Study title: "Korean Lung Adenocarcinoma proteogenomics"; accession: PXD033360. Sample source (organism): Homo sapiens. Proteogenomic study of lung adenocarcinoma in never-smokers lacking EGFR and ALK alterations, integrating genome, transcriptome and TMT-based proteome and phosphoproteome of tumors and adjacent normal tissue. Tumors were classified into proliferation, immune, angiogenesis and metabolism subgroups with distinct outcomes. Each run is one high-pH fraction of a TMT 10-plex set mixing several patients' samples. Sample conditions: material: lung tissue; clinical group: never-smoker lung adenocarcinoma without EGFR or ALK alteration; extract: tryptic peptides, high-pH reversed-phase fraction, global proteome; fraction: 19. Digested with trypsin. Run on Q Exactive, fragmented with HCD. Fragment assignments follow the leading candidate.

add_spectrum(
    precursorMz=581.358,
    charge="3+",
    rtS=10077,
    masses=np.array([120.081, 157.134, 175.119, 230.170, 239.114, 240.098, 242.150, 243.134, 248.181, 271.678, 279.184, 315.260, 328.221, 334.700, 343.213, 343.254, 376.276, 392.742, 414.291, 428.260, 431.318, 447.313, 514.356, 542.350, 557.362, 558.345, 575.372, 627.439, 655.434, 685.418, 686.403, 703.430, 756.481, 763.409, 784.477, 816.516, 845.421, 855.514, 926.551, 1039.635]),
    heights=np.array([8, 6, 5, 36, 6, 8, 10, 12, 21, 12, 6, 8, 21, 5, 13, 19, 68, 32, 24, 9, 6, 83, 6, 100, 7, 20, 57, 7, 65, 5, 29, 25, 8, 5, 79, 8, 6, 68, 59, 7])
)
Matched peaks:
376.276,y1 +K[+229.1629]
447.313,y2 +A
575.372,y3 +Q
703.430,y4 +Q
816.516,y5 +L
343.254,b1 +[+229.1629]-L
414.291,b2 +A
542.350,b3 +Q
655.434,b4 +L
784.477,b5 +E
855.514,b6 +A
926.551,b7 +A
1039.635,b8 +L
557.362,y3-H2O
558.345,y3-NH3
685.418,y4-H2O
686.403,y4-NH3
315.260,a1
514.356,a3
627.439,a4
756.481,a5
242.150,int QL
243.134,int LE
230.170,cleaved tag
Leading candidate: [+229.1629]-LAQLEAALQQAK[+229.1629]
Certainty: almost certain, 99%
Lower-ranked matches: none close
Molecular formula: C72[13C]8H138N18[15N]2O22; Share of listed intensity explained: 83%; Bond coverage: 11 of 11; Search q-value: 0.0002; Protein: Keratin, type II cytoskeletal 80 (KRT80, Q6KB66); Position in protein: 345-356; Precursor neutral mass: 1741.052 Da